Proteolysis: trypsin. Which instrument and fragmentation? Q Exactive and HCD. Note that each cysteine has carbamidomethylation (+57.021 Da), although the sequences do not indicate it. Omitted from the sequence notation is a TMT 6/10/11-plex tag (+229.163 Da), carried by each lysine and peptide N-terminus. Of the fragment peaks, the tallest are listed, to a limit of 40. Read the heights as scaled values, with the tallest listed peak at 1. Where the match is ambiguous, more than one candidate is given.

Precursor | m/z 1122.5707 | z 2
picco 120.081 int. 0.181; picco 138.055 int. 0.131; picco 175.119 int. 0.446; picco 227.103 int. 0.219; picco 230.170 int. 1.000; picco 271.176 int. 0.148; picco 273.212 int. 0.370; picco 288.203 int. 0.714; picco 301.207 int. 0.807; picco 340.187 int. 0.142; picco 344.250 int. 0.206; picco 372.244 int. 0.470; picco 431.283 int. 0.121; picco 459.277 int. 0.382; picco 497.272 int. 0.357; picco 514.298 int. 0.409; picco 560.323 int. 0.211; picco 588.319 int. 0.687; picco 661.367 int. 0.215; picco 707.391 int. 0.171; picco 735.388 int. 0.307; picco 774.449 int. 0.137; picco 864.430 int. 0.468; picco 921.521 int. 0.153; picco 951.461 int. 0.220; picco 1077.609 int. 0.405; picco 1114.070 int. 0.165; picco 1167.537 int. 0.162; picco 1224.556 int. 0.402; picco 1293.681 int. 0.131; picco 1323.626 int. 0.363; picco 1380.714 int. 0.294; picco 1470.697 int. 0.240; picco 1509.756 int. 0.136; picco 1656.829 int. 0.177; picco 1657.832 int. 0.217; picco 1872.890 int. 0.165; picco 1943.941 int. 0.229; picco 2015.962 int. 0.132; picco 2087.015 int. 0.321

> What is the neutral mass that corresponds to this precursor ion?
2243.127 Da; that is (m/z − 1.00728) times 2.

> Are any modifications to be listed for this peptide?
Negative.

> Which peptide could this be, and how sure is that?
AASEFESSEGVFLFPELR (99%)

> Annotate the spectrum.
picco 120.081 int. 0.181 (F immonium); picco 138.055 int. 0.131 (unknown); picco 175.119 int. 0.446 (y1); picco 227.103 int. 0.219 (int(PE)); picco 230.170 int. 1.000 (cleaved tag); picco 271.176 int. 0.148 (y2-NH3); picco 273.212 int. 0.370 (a1); picco 288.203 int. 0.714 (y2); picco 301.207 int. 0.807 (b1); picco 340.187 int. 0.142 (int(PEL)); picco 344.250 int. 0.206 (a2); picco 372.244 int. 0.470 (b2); picco 431.283 int. 0.121 (a3); picco 459.277 int. 0.382 (b3); picco 497.272 int. 0.357 (y4-NH3); picco 514.298 int. 0.409 (y4); picco 560.323 int. 0.211 (a4); picco 588.319 int. 0.687 (b4); picco 661.367 int. 0.215 (y5); picco 707.391 int. 0.171 (a5); picco 735.388 int. 0.307 (b5); picco 774.449 int. 0.137 (y6); picco 864.430 int. 0.468 (b6); picco 921.521 int. 0.153 (y7); picco 951.461 int. 0.220 (b7); picco 1077.609 int. 0.405 (y9); picco 1114.070 int. 0.165 (unknown); picco 1167.537 int. 0.162 (b9); picco 1224.556 int. 0.402 (b10); picco 1293.681 int. 0.131 (y11); picco 1323.626 int. 0.363 (b11); picco 1380.714 int. 0.294 (y12); picco 1470.697 int. 0.240 (b12); picco 1509.756 int. 0.136 (y13); picco 1656.829 int. 0.177 (y14); picco 1657.832 int. 0.217 (y14 isotope); picco 1872.890 int. 0.165 (y16); picco 1943.941 int. 0.229 (y17); picco 2015.962 int. 0.132 (unknown); picco 2087.015 int. 0.321 (unknown)